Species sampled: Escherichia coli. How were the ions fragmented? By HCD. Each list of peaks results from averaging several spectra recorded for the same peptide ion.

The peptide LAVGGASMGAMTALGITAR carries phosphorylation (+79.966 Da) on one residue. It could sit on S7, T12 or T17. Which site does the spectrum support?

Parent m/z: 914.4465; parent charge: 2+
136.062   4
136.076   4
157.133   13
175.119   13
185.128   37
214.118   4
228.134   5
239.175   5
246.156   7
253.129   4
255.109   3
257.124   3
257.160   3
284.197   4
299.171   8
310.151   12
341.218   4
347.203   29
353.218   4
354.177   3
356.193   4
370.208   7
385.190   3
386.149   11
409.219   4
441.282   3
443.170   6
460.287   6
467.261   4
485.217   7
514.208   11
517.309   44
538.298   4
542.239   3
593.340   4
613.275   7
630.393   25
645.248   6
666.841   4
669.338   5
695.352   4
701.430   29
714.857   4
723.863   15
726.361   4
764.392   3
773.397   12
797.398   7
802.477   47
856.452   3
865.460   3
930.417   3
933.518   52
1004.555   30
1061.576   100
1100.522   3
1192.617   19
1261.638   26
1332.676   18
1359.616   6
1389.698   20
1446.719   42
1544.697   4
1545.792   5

Placement on S7 fits y8 at 802.477, y9 at 933.518 and y11 at 1061.576; placement on T12 does not. The modification must be on S7, not on T17, to fit y8 at 802.477, y9 at 933.518 and y11 at 1061.576. Answer: S7 (LAVGGAS(+79.97)MGAMTALGITAR).

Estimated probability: 99%
Interpreted peaks: 157.133 [a2]; 175.119 [y1]; 185.128 [b2]; 214.118 [VGG internal]; 228.134 [AVG internal]; 246.156 [y2]; 284.197 [b3]; 341.218 [b4]; 347.203 [y3]; 460.287 [y4]; 467.261 [y9++]; 517.309 [y5]; 538.298 [b7-H3PO4]; 630.393 [y6]; 666.841 [y14-H3PO4++]; 669.338 [b8-H3PO4]; 695.352 [y15-H3PO4++]; 701.430 [y7]; 723.863 [y16-H3PO4++]; 726.361 [b9-H3PO4]; 773.397 [y17-H3PO4++]; 797.398 [b10-H3PO4]; 802.477 [y8]; 865.460 [prec-H3PO4++]; 933.518 [y9]; 1004.555 [y10]; 1061.576 [y11]; 1100.522 [b13-H3PO4]; 1192.617 [y12]; 1261.638 [y13-H3PO4]; 1332.676 [y14-H3PO4]; 1359.616 [y13]; 1389.698 [y15-H3PO4]; 1446.719 [y16-H3PO4]; 1544.697 [y16]; 1545.792 [y17-H3PO4]